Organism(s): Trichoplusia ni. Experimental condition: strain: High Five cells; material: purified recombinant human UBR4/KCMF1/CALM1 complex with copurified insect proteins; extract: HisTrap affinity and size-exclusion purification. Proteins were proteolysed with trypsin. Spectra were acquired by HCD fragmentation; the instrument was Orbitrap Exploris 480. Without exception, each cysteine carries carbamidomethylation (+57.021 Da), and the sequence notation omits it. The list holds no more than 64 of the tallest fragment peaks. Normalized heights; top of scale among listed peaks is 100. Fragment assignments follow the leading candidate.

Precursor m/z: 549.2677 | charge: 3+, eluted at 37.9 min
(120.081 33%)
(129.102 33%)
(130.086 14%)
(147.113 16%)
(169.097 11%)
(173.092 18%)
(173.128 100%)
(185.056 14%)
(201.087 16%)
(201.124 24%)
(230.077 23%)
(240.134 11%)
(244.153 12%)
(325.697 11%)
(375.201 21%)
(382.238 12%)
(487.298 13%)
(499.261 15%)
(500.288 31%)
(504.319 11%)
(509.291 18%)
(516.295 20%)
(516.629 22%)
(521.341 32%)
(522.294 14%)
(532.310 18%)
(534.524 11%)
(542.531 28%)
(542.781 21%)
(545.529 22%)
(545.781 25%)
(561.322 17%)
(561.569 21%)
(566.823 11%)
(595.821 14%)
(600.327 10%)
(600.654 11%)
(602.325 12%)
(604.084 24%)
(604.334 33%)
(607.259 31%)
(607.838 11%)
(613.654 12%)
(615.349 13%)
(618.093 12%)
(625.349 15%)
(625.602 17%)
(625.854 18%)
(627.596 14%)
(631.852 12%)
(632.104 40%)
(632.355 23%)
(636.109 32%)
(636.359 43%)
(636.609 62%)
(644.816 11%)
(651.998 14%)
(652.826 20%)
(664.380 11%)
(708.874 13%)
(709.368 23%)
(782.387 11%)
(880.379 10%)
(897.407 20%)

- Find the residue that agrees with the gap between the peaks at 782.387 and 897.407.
  Gap of 115.020 observed, consistent with residue mass 115.027 for aspartate (D).

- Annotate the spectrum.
  147.113 y1, 487.298 y4, 244.153 y4^2, 602.325 y5, 375.201 y6^2, 230.077 b2, 499.261 b4, 782.387 b7, 897.407 b8, 129.102 y1-18, 130.086 y1-17, 880.379 b8-17, 120.081 immonium F

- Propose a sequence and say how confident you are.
  DNLRPEGDFDRPSK
Confidence in the match: 99%
Lower-ranked matches: none

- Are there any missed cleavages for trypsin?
  Missed cleavages: none.

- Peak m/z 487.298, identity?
  m/z 487.298 = y4; the last 4 residues (RPSK), charge 1+.

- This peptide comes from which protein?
  Titin isoform X1 (LOC113495447, A0A7E5VNR1), residues 3600 to 3613.